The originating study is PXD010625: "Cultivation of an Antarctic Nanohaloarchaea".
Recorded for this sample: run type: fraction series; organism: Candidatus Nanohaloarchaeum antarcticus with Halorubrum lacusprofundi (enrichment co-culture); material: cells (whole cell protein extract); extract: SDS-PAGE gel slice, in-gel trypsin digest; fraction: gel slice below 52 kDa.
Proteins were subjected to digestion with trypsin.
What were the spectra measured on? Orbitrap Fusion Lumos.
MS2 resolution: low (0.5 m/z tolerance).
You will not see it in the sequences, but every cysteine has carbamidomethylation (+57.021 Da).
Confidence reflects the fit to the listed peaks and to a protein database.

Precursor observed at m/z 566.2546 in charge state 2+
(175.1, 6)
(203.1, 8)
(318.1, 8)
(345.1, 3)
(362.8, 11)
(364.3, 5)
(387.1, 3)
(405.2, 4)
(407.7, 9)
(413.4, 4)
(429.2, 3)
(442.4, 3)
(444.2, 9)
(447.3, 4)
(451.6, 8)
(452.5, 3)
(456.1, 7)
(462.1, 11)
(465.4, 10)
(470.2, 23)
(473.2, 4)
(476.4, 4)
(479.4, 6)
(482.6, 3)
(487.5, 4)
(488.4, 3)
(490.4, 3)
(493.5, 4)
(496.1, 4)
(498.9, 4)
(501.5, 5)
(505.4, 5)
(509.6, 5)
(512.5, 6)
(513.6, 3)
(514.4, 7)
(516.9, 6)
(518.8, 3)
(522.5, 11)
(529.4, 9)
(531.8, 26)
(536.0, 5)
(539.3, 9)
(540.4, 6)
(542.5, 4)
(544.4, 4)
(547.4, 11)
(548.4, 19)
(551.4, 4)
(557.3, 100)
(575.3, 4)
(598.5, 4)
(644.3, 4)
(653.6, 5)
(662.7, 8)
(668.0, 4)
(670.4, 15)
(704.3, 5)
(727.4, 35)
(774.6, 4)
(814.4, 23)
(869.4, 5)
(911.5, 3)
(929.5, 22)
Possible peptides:
1. SDDSGISGHTR	99%
Modified residues: none
Precursor mass error: -0.5 ppm
Ions assigned: 727.4 is y7 | 814.4 is y8 | 470.2 is y4 | 929.5 is y9 | 670.4 is y6 | 462.1 is b5 | 465.4 is y9^2 | 407.7 is y8^2 | 444.2 is b5-18 | 539.3 is y5-18 | 203.1 is b2 | 318.1 is b3 | 405.2 is b4 | 413.4 is y3 | 644.3 is b7-18 | 575.3 is b6 | 387.1 is b4-18 | 911.5 is y9-18